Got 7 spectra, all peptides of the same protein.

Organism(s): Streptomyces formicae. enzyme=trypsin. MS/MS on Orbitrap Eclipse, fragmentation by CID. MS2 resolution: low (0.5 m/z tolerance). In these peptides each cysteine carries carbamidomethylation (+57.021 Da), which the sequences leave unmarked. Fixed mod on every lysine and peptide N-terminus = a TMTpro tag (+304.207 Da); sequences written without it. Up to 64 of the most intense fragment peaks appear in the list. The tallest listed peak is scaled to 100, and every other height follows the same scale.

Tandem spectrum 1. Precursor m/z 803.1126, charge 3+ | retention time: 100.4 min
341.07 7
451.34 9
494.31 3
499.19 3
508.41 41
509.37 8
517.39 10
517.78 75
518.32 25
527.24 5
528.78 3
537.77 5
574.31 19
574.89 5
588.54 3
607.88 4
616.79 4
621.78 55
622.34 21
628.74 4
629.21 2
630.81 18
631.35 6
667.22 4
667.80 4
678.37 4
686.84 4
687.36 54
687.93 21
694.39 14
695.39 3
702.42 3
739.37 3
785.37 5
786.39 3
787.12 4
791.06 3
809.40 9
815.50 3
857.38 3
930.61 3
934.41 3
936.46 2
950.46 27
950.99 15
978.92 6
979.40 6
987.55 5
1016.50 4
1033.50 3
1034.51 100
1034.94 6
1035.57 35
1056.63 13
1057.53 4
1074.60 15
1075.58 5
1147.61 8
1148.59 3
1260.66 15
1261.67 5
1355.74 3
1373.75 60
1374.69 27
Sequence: LGINLDGSWLPQDWGK [confident]
Identified fragments: 451.34 y1 | 508.41 y2 | 694.39 y3 | 809.40 y4 | 1034.51 y6 | 517.78 y6++ | 1147.61 y7 | 574.31 y7++ | 739.37 y10++ | 702.42 b4 | 815.50 b5 | 930.61 b6 | 987.55 b7 | 1074.60 b8 | 537.77 b8++ | 1260.66 b9 | 630.81 b9++ | 1373.75 b10 | 687.36 b10++ | 857.38 b13++ | 950.46 b14++ | 978.92 b15++ | 1016.50 y6-H2O | 1056.63 b8-H2O | 528.78 b8-H2O++ | 621.78 b9-H2O++ | 1355.74 b10-H2O | 678.37 b10-H2O++ | 791.06 b12-H2O++ | 509.37 y2 iso1 | 695.39 y3 iso1 | 1075.58 b8 iso1 | 1148.59 y7 iso1 | 1261.67 b9 iso1 | 1374.69 b10 iso1

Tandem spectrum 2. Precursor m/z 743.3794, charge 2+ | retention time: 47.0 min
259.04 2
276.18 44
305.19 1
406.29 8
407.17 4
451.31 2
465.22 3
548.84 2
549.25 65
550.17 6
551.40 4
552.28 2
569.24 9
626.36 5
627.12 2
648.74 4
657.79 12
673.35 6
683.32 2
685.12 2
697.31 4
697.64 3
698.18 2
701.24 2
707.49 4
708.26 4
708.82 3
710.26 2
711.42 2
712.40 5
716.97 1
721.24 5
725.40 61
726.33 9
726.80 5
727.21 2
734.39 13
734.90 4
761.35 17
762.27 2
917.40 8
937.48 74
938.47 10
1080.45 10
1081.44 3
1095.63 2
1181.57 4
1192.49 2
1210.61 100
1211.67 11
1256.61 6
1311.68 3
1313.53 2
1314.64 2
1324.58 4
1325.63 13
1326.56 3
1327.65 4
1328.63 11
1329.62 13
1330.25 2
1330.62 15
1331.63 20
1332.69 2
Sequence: TYGVPDGTDTR [confident]
Identified fragments: 276.18 y2 | 549.25 y5 | 761.35 y7 | 917.40 y9 | 1080.45 y10 | 406.29 b1 | 569.24 b2 | 626.36 b3 | 725.40 b4 | 937.48 b6 | 1210.61 b9 | 1311.68 b10 | 707.49 b4-H2O | 734.39 parent-H2O++ | 550.17 y5 iso1 | 726.33 b4 iso1 | 762.27 y7 iso1 | 938.47 b6 iso1 | 1081.44 y10 iso1 | 1211.67 b9 iso1

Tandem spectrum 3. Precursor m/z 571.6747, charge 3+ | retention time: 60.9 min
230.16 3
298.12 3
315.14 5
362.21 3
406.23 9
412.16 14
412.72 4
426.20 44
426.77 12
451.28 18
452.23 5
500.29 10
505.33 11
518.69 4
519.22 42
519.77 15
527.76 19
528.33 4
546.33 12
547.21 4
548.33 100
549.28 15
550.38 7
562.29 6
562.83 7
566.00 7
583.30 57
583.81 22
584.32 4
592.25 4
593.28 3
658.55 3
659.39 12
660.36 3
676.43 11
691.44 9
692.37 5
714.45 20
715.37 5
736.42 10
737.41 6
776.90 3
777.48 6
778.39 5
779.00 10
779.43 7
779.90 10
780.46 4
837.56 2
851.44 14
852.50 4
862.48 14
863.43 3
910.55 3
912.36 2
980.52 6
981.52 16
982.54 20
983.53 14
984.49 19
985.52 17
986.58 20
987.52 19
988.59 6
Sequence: AGLPAHWQPK [confident]
Identified fragments: 451.28 y1 | 548.33 y2 | 676.43 y3 | 862.48 y4 | 500.29 y5++ | 546.33 b3 | 714.45 b5 | 851.44 b6 | 426.20 b6++ | 519.22 b7++ | 583.30 b8++ | 659.39 y3-NH3 | 982.54 y5-NH3 | 528.33 b3-H2O | 452.23 y1 iso1 | 547.21 b3 iso1 | 549.28 y2 iso1 | 660.36 y3-NH3 iso1 | 715.37 b5 iso1 | 852.50 b6 iso1 | 863.43 y4 iso1 | 983.53 y5-NH3 iso1

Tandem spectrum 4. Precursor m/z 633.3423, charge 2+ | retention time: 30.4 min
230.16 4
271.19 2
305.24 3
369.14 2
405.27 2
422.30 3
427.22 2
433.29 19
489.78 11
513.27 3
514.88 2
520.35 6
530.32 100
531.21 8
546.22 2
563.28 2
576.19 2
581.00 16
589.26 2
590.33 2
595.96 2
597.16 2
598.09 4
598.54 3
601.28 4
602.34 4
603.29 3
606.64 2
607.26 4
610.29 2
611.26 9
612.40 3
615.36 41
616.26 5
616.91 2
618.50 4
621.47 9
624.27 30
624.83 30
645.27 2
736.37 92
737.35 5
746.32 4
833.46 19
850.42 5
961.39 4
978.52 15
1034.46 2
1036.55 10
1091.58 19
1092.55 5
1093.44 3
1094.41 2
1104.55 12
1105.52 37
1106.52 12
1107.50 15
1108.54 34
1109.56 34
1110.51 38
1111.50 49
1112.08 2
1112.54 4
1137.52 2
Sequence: QSTDNQIR [confident]
Identified fragments: 530.32 y4 | 746.32 y6 | 833.46 y7 | 433.29 b1 | 520.35 b2 | 621.47 b3 | 736.37 b4 | 850.42 b5 | 978.52 b6 | 1091.58 b7 | 271.19 y2-NH3 | 513.27 y4-NH3 | 961.39 b6-NH3 | 405.27 a1 | 624.27 parent-H2O++ | 531.21 y4 iso1 | 737.35 b4 iso1 | 1092.55 b7 iso1

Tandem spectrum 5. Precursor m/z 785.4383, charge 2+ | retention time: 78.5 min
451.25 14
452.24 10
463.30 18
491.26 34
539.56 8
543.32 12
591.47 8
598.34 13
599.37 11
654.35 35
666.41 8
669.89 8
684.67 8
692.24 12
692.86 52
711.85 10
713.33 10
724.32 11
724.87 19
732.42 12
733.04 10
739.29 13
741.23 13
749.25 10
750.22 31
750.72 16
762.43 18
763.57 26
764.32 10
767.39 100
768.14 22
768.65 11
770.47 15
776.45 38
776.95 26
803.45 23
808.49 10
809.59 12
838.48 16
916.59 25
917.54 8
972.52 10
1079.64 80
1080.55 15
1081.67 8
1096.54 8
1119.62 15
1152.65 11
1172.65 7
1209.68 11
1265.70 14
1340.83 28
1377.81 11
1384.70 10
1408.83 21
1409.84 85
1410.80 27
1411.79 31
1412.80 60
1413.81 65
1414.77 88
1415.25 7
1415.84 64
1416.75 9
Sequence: WYIANSGISVR [confident]
Identified fragments: 732.42 y7 | 803.45 y8 | 916.59 y9 | 1079.64 y10 | 491.26 b1 | 654.35 b2 | 767.39 b3 | 838.48 b4 | 1096.54 b7 | 1209.68 b8 | 1377.81 b10-H2O | 463.30 a1 | 776.45 parent-H2O++ | 917.54 y9 iso1 | 1080.55 y10 iso1

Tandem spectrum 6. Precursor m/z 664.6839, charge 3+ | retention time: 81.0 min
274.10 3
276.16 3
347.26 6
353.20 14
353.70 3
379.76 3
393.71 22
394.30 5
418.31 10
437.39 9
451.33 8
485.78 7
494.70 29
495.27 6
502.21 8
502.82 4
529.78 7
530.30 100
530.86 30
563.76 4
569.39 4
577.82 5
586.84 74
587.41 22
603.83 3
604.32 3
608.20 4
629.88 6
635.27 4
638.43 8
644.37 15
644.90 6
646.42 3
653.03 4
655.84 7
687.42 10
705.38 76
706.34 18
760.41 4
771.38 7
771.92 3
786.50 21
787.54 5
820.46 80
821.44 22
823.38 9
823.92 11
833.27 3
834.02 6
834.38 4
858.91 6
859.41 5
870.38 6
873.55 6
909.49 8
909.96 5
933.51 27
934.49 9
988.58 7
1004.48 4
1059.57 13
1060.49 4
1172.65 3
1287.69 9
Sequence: LGPDVSDALDPNFATR [confident]
Identified fragments: 276.16 y2 | 347.26 y3 | 705.38 y6 | 353.20 y6++ | 820.46 y7 | 933.51 y8 | 1004.48 y9 | 502.82 y9++ | 603.83 y11++ | 418.31 b1 | 687.42 b4 | 786.50 b5 | 393.71 b5++ | 873.55 b6 | 437.39 b6++ | 988.58 b7 | 1059.57 b8 | 530.30 b8++ | 1172.65 b9 | 586.84 b9++ | 1287.69 b10 | 823.92 b13++ | 858.91 b14++ | 909.49 b15++ | 577.82 b9-H2O++ | 644.37 b10++ or y12-H2O++ | 706.34 y6 iso1 | 787.54 b5 iso1 | 821.44 y7 iso1 | 934.49 y8 iso1 | 1060.49 b8 iso1

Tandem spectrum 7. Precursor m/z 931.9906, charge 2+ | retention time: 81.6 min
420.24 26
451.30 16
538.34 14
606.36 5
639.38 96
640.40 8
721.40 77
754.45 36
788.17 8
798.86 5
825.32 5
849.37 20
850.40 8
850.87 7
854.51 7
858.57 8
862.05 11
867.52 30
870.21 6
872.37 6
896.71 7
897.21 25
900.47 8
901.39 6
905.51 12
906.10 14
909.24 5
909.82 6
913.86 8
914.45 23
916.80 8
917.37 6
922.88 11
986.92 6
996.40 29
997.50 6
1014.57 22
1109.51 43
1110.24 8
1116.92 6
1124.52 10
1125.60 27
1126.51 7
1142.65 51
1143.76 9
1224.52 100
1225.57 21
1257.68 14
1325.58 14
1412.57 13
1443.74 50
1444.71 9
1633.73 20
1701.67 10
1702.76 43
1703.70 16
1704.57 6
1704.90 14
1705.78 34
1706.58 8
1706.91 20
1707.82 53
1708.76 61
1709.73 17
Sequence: DWDQFIDTSK [confident]
Identified fragments: 451.30 y1 | 538.34 y2 | 639.38 y3 | 754.45 y4 | 867.52 y5 | 1014.57 y6 | 1142.65 y7 | 1257.68 y8 | 1443.74 y9 | 420.24 b1 | 606.36 b2 | 721.40 b3 | 849.37 b4 | 996.40 b5 | 1109.51 b6 | 1224.52 b7 | 1325.58 b8 | 1412.57 b9 | 1125.60 y7-NH3 | 922.88 parent-H2O++ | 640.40 y3 iso1 | 1126.51 y7-NH3 iso1 | 1143.76 y7 iso1 | 1225.57 b7 iso1 | 1444.71 y9 iso1

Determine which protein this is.
N-Acetyl-D-glucosamine ABC transport system, sugar-binding protein (KY5_5558c, A0A291QGC8).

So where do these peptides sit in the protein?
QSTDNQIR (41-48), DWDQFIDTSK (128-137), TYGVPDGTDTR (147-157), AGLPAHWQPK (169-178), LGPDVSDALDPNFATR (259-274), LGINLDGSWLPQDWGK (285-300), WYIANSGISVR (365-375).

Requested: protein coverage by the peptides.
Coverage = 82/453 residues = 18%.